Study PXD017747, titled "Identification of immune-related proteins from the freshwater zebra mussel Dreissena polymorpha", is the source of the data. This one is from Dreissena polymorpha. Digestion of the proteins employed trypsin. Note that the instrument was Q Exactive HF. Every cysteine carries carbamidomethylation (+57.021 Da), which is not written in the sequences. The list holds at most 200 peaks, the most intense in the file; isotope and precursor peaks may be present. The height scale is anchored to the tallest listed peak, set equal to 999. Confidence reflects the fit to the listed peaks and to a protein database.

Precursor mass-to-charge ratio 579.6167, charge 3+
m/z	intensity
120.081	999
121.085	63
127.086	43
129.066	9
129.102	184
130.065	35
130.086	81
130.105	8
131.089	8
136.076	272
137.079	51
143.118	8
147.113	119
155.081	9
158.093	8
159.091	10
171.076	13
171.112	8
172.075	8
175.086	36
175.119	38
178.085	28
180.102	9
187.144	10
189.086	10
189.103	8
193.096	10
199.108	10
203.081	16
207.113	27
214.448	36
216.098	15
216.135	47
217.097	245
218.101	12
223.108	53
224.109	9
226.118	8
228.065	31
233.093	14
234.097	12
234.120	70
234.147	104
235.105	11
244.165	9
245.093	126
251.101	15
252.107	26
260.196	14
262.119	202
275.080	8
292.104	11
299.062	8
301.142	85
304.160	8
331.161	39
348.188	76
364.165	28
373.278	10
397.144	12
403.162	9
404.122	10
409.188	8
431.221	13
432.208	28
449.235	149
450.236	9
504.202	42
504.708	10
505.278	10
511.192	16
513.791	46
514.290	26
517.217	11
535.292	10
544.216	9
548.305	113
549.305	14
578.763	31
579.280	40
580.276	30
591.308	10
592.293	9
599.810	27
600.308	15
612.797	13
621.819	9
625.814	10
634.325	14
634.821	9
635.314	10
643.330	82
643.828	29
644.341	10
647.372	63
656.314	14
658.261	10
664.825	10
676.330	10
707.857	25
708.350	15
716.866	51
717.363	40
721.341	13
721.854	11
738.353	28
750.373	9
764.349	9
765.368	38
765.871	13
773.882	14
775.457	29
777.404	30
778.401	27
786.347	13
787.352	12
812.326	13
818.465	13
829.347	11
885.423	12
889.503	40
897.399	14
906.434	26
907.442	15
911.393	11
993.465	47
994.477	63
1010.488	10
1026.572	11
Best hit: unassigned
Neutral mass: 1735.828 Da